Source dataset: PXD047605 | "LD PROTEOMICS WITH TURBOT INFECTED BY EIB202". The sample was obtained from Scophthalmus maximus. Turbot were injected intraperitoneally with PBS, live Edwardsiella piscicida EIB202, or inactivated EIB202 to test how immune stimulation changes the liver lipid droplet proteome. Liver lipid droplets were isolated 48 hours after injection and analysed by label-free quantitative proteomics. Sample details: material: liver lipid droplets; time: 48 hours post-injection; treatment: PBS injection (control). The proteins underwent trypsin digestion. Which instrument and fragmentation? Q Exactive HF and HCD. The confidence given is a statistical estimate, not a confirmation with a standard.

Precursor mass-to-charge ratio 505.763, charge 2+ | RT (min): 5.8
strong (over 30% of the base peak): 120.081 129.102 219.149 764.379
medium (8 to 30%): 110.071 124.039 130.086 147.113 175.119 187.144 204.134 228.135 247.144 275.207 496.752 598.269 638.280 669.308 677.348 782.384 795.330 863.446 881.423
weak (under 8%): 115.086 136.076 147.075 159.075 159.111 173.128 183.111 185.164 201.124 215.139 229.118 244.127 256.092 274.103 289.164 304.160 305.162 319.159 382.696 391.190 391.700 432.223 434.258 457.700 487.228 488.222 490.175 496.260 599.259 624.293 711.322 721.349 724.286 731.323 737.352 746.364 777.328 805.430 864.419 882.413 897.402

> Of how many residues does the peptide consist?
It contains 9 residues.

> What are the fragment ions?
y1+ 147.113, y2+ 275.207, y6+ 677.348, y7+ 764.379, y7++ 382.696, y8+ 863.446, y8++ 432.223, b2+ 247.144, b8+ 864.419, y1-H2O+ 129.102, y1-NH3+ 130.086, y7-H2O+ 746.364, a2+ 219.149, precursor-H2O++ 496.752, Imm-F 120.081

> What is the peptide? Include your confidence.
FVSSEADKK
ID confidence: 0.99
Could also be: none in contention